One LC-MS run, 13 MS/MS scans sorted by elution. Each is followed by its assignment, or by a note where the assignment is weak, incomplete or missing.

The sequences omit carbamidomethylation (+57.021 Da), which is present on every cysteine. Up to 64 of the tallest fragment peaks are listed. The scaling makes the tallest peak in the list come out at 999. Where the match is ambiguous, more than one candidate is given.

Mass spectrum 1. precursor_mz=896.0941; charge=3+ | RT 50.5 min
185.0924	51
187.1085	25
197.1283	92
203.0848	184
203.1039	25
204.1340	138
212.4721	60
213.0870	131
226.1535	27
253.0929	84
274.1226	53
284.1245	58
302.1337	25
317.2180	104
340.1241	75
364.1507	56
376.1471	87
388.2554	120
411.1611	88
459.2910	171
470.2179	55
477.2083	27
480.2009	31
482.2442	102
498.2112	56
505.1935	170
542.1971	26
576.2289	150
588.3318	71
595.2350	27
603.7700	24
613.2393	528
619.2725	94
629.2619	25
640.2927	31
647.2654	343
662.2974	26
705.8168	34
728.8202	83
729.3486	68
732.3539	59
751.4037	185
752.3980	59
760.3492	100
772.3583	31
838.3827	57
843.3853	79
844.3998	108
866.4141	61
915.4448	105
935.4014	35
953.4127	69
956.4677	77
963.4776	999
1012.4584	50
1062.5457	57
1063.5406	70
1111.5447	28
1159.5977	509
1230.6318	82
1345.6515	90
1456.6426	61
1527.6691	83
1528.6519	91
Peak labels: no assignments
Rank 1: unknown

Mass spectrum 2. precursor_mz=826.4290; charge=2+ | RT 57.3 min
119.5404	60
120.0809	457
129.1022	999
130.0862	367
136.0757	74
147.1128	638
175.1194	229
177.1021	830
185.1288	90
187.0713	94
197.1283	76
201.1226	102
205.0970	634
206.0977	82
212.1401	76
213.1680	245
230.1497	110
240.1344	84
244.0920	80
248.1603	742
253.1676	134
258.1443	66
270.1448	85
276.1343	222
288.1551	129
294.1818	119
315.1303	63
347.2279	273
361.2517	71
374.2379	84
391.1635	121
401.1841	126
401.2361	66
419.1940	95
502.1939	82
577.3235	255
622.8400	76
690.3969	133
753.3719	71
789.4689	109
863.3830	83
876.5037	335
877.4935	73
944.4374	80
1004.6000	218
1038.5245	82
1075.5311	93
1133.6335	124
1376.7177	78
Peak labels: no assignments
Rank 1: not identified

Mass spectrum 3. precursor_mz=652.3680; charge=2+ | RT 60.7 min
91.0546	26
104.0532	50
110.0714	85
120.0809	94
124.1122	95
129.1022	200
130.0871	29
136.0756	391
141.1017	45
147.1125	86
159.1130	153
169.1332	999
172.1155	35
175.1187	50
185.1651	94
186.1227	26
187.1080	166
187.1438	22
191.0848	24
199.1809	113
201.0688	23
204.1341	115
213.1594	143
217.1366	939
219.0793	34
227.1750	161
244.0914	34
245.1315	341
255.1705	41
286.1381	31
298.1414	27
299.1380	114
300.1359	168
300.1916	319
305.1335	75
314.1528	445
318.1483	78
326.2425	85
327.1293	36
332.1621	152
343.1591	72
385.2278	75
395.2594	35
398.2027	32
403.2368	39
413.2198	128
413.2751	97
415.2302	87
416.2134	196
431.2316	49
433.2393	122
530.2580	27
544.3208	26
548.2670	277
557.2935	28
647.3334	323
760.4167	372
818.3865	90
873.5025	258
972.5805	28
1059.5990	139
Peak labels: no assignments
Rank 1: unknown

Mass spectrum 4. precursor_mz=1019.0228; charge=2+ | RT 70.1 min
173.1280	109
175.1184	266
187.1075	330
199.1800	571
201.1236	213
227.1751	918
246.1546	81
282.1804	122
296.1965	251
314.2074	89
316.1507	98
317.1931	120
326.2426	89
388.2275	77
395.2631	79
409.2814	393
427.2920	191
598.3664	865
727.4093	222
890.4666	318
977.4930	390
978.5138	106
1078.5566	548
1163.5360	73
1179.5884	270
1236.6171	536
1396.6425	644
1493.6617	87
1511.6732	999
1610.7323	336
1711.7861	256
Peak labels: no assignments
Rank 1: unknown

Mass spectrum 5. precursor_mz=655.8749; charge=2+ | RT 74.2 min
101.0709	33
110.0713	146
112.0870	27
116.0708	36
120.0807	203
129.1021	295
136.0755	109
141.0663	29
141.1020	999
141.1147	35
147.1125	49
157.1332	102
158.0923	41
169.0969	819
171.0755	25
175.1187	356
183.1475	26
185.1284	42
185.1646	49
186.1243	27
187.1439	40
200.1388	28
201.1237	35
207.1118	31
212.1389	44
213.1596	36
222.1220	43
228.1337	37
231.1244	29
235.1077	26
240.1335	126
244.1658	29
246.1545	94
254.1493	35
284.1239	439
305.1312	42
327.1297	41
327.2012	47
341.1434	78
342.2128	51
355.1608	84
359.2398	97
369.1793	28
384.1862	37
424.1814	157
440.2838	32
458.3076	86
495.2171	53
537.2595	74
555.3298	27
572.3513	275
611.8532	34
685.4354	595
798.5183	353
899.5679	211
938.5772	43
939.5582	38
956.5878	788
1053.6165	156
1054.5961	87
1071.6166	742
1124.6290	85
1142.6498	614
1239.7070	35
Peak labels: 141.1020 -> a2, 169.0969 -> b2, 956.5878 -> y9, 1071.6166 -> y10, 1142.6498 -> y11, 685.4354 -> y6, 284.1239 -> int. PAD, 798.5183 -> y7, 572.3513 -> y5, 899.5679 -> y8, 240.1335 -> b3, 359.2398 -> y3, 246.1545 -> y2, 1054.5961 -> y10-NH3, 458.3076 -> y4, 355.1608 -> b4, 341.1434 -> int. PADG, 495.2171 -> b6-H2O, 342.2128 -> y3-NH3, 185.1646 -> int. VL-CO, 327.2012 -> int. LNV, 212.1389 -> a3, 222.1220 -> b3-H2O, 938.5772 -> y9-H2O, 939.5582 -> y9-NH3, 228.1337 -> int. LN, 213.1596 -> int. VL, 1239.7070 -> y12, 440.2838 -> int. ILNV, 200.1388 -> int. LN-CO, 555.3298 -> y5-NH3
Rank 1: APADGTILNVLGR(me), probability 55% or anything else, probability 45%

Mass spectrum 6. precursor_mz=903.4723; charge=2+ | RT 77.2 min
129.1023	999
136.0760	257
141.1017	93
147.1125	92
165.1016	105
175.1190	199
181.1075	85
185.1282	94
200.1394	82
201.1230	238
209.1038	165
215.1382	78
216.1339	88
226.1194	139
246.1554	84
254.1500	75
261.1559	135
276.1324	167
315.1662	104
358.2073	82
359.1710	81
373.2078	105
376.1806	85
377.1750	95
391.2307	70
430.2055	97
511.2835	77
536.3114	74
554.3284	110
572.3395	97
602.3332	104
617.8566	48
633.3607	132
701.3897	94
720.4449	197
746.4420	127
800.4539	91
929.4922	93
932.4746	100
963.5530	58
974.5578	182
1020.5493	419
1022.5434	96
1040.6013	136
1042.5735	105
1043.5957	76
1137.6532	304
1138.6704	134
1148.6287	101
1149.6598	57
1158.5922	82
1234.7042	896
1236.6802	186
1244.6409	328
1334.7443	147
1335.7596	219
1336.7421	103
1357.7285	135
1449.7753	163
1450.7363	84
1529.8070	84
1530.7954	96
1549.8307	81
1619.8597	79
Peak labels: 1244.6409 -> y11, 175.1190 -> y1, 276.1324 -> b2, 1357.7285 -> y12, 1042.5735 -> y9, 602.3332 -> y5, 430.2055 -> b4-H2O, 377.1750 -> b3, 701.3897 -> y6, 929.4922 -> y8, 800.4539 -> y7, 246.1554 -> y2, 1529.8070 -> y14, 359.1710 -> b3-H2O
Rank 1: FQTAISDLEVVQVEAR selected as M+1, probability 90%
Bonds covered: 11 of 15

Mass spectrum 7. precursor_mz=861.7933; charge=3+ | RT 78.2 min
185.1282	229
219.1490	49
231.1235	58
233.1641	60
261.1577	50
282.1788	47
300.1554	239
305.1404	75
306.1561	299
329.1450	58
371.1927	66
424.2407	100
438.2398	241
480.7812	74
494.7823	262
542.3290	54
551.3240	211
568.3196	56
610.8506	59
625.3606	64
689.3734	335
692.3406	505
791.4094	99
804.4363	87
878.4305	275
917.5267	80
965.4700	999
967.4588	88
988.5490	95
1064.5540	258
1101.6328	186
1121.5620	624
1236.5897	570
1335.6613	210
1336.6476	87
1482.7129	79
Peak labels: no assignments
Rank 1: not identified

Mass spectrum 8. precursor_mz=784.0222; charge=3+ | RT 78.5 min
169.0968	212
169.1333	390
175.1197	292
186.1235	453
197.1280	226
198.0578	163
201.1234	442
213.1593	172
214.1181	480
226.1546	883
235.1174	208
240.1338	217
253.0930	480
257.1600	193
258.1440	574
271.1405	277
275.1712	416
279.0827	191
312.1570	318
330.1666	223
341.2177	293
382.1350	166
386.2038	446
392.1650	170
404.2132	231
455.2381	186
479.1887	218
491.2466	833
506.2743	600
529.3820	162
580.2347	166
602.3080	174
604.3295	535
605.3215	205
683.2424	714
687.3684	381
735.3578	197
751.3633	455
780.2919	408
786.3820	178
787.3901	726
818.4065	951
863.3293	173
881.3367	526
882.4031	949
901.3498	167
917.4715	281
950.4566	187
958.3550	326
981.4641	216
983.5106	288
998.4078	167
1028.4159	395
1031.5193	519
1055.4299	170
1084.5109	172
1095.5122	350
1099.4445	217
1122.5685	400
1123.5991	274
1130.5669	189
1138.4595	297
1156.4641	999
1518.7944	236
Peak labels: 491.2466 -> y4, 683.2424 -> b5, 253.0930 -> b2, 901.3498 -> b7, 382.1350 -> b3
Rank 1: HDEWDFAGVNVIM(ox)LSEQTDK, probability 55% or anything else, probability 45%

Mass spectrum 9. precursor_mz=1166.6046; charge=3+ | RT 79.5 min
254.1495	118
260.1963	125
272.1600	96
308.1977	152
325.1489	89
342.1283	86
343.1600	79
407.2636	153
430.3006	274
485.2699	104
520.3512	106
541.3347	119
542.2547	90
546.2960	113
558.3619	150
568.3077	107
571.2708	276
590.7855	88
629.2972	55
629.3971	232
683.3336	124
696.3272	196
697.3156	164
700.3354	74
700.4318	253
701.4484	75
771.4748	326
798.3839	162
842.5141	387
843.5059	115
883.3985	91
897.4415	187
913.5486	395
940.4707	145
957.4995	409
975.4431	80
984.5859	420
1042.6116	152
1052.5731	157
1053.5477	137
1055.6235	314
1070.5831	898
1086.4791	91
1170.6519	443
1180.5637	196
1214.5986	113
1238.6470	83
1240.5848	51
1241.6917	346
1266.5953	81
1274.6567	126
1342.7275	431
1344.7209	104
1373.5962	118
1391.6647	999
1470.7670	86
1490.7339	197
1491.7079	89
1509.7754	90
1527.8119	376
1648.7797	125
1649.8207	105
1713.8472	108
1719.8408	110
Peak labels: 1170.6519 -> y13, 1342.7275 -> y15, 984.5859 -> y11, 957.4995 -> b9, 913.5486 -> y10, 842.5141 -> y9, 1241.6917 -> y14, 771.4748 -> y8, 1055.6235 -> y12, 430.3006 -> y4, 700.4318 -> y7, 629.3971 -> y6, 558.3619 -> y5, 940.4707 -> b9-NH3, 260.1963 -> y2, 541.3347 -> y5-NH3, 254.1495 -> b3-H2O, 568.3077 -> b6-H2O, 272.1600 -> b3, 325.1489 -> int. NEV-H2O, 343.1600 -> int. NEV
Rank 1: LGTVSQKNEVPQ(deam)GSLDGAWGKTADAAAAAAAQGIIK selected as M+2, probability 45% or LGTVSQKNEVPQGSLDGAWGKTADAAAAAAAQGIIK selected as M+3, probability 45%
Deamidation and a 13C precursor both add about 1 Da.

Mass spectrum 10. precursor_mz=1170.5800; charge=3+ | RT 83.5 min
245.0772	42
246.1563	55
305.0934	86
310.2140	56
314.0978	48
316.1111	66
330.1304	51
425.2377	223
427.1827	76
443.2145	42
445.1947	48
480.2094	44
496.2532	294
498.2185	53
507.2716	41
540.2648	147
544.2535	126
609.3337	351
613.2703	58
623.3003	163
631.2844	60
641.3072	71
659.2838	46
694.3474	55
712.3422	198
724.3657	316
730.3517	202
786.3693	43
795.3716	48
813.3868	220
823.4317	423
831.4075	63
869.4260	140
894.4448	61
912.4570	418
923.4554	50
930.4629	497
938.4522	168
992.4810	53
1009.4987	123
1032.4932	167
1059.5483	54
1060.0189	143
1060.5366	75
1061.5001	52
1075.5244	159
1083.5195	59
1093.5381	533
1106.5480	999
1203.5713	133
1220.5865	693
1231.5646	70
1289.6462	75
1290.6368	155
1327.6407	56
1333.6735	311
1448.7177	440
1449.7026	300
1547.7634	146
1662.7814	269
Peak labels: 1093.5381 -> b10, 930.4629 -> b9, 912.4570 -> b9-H2O, 1449.7026 -> b27-NH3 2+, 425.2377 -> int. PVID, 813.3868 -> b8-H2O, 730.3517 -> b7, 712.3422 -> b7-H2O, 938.4522 -> y17 2+, 1075.5244 -> b10-H2O, 540.2648 -> int. PVIDD, 544.2535 -> b5, 1289.6462 -> b12, 831.4075 -> b8, 631.2844 -> b6, 613.2703 -> b6-H2O, 310.2140 -> int. PVI, 246.1563 -> y2, 498.2185 -> int. PADVD, 330.1304 -> int. DVD, 445.1947 -> int. IDDT, 443.2145 -> int. VIDD
Rank 1: HTSFASVTVYPVIDDTIEVDIN(deam)PADVDISFAR selected as M+2, probability 75% or HTSFASVTVYPVIDDTIEVDINPADVDISFAR selected as M+3, probability 10%
Deamidation and a 13C precursor both add about 1 Da.

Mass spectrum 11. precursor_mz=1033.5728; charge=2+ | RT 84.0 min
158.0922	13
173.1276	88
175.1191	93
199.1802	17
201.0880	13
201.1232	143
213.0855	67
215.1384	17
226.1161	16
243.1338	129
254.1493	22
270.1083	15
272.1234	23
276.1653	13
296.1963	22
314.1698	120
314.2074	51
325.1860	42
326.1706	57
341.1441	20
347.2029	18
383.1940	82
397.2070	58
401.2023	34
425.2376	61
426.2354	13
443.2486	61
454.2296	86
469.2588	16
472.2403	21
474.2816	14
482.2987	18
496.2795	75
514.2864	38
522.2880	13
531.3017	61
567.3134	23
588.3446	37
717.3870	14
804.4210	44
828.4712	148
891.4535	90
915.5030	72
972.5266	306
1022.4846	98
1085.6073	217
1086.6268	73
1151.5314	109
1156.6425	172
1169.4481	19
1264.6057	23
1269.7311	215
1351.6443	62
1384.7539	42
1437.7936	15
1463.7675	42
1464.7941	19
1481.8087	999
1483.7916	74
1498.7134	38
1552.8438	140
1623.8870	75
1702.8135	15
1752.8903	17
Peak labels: no assignments
Rank 1: not identified

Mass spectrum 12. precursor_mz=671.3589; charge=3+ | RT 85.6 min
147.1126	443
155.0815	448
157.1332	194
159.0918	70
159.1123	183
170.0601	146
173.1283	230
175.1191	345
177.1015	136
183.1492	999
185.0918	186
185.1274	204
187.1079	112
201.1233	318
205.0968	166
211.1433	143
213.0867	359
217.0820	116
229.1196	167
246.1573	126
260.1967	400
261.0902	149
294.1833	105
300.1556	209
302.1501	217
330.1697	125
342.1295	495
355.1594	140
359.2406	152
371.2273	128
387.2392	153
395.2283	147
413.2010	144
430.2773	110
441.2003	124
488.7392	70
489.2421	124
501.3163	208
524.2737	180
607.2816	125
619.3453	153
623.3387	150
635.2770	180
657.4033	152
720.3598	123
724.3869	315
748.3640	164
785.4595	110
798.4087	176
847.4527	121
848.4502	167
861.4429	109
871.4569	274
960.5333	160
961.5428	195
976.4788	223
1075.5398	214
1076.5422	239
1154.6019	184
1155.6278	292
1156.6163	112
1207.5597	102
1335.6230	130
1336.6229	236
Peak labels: 147.1126 -> y1, 260.1967 -> y2, 302.1501 -> b3, 961.5428 -> y8 isotope, 1154.6019 -> y10, 848.4502 -> y7 isotope, 205.0968 -> b2, 960.5333 -> y8, 619.3453 -> y5, 177.1015 -> a2, 371.2273 -> y3-H2O, 847.4527 -> y7
Rank 1: FGPLPDEVGHLLDVMEIK selected as M+3, probability 85% or anything else, probability 15%
Bonds covered: 8 of 17

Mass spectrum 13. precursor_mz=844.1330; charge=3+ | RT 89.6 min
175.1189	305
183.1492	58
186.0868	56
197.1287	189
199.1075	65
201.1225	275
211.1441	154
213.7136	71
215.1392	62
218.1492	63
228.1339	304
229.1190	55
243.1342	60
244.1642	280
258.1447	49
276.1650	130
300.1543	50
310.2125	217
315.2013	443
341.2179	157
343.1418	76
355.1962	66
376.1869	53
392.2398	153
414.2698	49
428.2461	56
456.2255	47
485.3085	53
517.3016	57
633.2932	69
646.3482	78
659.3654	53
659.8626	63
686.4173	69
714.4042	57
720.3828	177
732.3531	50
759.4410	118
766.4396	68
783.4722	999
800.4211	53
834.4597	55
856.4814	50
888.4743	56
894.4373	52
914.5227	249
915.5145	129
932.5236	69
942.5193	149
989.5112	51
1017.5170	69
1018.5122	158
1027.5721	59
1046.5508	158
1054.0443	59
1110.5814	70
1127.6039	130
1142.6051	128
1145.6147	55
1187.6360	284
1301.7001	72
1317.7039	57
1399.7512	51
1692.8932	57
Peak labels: 783.4722 -> y7, 175.1189 -> y1, 914.5227 -> y8, 392.2398 -> y7 2+, 1127.6039 -> b10, 276.1650 -> y2, 1142.6051 -> y10, 1110.5814 -> b10-NH3, 686.4173 -> y6, 766.4396 -> y7-NH3, 355.1962 -> int. PEK, 186.0868 -> b2, 376.1869 -> int. LDF, 800.4211 -> b7, 856.4814 -> y15-H2O 2+
Rank 1: NAPEKLFVLDFLDLMPPTLVTR selected as M+1, probability 90%
Bonds covered: 9 of 21

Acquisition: Derived from Hyphomicrobium sp. MC8b. Proteins were digested with trypsin. Acquisition was done on Q Exactive HF.